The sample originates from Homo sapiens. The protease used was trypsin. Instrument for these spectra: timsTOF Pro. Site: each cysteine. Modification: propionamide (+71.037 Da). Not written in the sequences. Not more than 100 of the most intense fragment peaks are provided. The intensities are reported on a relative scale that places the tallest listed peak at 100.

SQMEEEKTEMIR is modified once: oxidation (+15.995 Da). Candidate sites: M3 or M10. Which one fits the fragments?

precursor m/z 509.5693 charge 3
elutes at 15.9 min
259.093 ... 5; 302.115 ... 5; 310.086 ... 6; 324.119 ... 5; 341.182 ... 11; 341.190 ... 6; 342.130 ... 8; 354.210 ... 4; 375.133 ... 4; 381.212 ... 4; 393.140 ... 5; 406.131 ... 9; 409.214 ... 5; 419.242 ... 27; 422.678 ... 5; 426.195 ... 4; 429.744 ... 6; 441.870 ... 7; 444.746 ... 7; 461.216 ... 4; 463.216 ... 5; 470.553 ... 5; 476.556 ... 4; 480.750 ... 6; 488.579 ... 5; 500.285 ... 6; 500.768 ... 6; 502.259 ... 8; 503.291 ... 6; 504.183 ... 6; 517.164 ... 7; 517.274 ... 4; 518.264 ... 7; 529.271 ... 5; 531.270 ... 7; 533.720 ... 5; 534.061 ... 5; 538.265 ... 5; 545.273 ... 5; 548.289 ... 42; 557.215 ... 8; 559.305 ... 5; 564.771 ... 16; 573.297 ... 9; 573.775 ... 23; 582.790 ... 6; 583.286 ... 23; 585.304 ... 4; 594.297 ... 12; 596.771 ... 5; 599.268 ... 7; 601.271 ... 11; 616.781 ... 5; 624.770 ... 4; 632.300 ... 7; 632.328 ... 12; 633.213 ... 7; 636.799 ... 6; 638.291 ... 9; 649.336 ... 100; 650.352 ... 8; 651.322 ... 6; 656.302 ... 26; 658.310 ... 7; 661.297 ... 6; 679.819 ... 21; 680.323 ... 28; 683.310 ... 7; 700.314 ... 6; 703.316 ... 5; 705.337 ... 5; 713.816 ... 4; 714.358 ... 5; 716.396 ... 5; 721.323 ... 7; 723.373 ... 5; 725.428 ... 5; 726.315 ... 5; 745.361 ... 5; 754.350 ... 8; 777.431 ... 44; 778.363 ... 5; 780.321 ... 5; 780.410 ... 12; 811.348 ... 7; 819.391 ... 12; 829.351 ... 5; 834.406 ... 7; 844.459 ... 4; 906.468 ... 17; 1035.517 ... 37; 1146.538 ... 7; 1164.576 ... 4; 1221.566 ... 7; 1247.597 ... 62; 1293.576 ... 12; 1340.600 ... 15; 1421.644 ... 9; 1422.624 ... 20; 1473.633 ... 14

Modified at M3: SQM(+15.99)EEEKTEMIR. Ion evidence (y4+ at 548.289, y5+ at 649.336 and y6+ at 777.431) fits M3, not M10.

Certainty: very strong, 99%
Fragment annotation: 406.13 [int M(+15.99)EE], 419.24 [y3+], 518.26 [y8++], 531.27 [y4-NH3+], 548.29 [y4+], 573.78 [y9-H2O++], 582.79 [y9++], 632.30 [y5-NH3+], 649.34 [y5+], 656.30 [y10++], 777.43 [y6+], 906.47 [y7+], 1035.52 [y8+], 1146.54 [y9-H2O+], 1164.58 [y9+], 1247.60 [y10-CH4SO+], 1293.58 [y10-H2O+], 1421.64 [y11-H2O+], 1422.62 [y11-NH3+]